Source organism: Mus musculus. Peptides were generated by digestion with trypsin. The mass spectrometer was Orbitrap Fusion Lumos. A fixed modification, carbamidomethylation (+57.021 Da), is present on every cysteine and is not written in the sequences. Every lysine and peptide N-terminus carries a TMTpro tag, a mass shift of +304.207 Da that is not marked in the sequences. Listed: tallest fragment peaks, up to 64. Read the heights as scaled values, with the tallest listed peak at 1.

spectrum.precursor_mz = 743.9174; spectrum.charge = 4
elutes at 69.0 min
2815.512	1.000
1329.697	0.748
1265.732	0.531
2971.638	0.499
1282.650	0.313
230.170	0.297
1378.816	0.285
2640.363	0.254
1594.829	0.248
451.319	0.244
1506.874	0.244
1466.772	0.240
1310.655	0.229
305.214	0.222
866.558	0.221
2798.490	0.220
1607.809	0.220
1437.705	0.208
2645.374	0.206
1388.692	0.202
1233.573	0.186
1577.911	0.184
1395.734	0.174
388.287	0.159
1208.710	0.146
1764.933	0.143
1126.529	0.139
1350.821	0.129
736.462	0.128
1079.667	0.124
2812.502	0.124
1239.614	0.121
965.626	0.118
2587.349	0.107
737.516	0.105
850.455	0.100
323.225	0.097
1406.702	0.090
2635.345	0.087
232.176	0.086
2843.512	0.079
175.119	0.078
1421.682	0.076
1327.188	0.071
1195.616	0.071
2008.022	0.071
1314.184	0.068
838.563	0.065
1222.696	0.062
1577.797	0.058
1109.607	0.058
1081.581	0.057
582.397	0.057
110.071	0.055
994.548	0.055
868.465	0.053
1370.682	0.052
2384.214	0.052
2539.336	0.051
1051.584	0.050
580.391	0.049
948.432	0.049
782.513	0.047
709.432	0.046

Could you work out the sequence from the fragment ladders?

Precursor (4+) at m/z 743.9174: neutral mass 2971.640 Da.

Reading the y ions from the C-terminus, with water plus a proton (19.018) as the start:
y1 451.319: +432.301 = K(+304.21)
y3 736.462: +285.143 = perhaps E + R, or V + W (order unknown)
y5 994.548: +258.086 = maybe E + E
y6 1081.581: +87.033 = S
y7 1195.616: +114.035 = N
y8 1282.650: +87.034 = S
y9 1395.734: +113.084 = L/I
y10 1466.772: +71.038 = A
y11 1594.829: +128.057 = Q
y13 1764.933: +170.104 = perhaps A + V, or G + L/I (order unknown)
y15 2008.022: +243.089 = perhaps D + Q, or E + N, or G + W (order unknown)
The gap from the last y ion to the whole peptide (MH+) is 964.63, which corresponds to a gap of unknown composition

b series from the N-terminal end, starting value H+ (1.007):
b1 737.516: +736.509 = K(+304.21) with the terminal +304.21
b2 866.558: +129.042 = E
b3 965.626: +99.068 = V
b4 1079.667: +114.041 = N
b5 1208.710: +129.043 = E
b6 1265.732: +57.022 = G
b7 1378.816: +113.084 = L/I
b8 1506.874: +128.058 = Q
b9 1577.911: +71.037 = A

Combined: KEVNEGLQALSNS[gap 258.086][gap 285.143]K. These steps give only the mass of each gap. Mass does not tell L from I, so L stands for either.

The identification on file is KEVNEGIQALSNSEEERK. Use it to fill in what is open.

EE weighs 258.085, for the gap of 258.086.
ER weighs 285.144, for the gap of 285.143.
Whole peptide: calculated 2971.640 Da, measured 2971.640.

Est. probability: 99%
Fragment ions:
y1 +K	451.319
y3 +ER	736.462
y5 +EE	994.548
y6 +S	1081.581
y7 +N	1195.616
y8 +S	1282.650
y9 +L	1395.734
y10 +A	1466.772
y11 +Q	1594.829
y13 +GI	1764.933
y15 +NE	2008.022
b1 +K	737.516
b2 +E	866.558
b3 +V	965.626
b4 +N	1079.667
b5 +E	1208.710
b6 +G	1265.732
b7 +I	1378.816
b8 +Q	1506.874
b9 +A	1577.911
y11-NH3	1577.797
a2	838.563
a7	1350.821
tag ion	305.214